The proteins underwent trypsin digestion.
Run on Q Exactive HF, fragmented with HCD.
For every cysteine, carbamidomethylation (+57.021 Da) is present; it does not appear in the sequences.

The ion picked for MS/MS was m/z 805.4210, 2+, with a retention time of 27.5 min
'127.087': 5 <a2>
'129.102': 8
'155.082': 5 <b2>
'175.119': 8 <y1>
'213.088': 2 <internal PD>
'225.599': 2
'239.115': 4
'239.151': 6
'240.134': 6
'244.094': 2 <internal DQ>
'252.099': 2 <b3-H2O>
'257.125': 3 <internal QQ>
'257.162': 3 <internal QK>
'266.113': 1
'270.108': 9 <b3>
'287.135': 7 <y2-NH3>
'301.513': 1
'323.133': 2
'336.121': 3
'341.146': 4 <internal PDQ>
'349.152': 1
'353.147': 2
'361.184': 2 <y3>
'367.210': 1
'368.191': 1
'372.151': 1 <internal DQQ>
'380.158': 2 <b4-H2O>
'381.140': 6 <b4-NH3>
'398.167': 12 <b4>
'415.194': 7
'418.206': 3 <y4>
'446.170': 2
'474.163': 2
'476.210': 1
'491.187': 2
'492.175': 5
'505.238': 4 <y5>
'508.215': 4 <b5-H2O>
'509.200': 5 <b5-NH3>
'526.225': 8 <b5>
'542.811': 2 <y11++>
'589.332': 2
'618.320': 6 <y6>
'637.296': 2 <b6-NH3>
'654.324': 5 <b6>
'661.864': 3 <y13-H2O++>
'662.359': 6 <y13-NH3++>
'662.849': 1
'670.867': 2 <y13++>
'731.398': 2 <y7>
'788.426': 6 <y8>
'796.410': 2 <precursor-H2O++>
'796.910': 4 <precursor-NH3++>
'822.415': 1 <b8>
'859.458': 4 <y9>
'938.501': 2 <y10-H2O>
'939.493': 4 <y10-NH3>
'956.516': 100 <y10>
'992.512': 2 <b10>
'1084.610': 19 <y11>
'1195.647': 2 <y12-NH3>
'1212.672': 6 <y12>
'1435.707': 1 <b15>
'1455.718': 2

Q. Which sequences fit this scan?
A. GPDQQKPAGILSGGER (confidence 99%)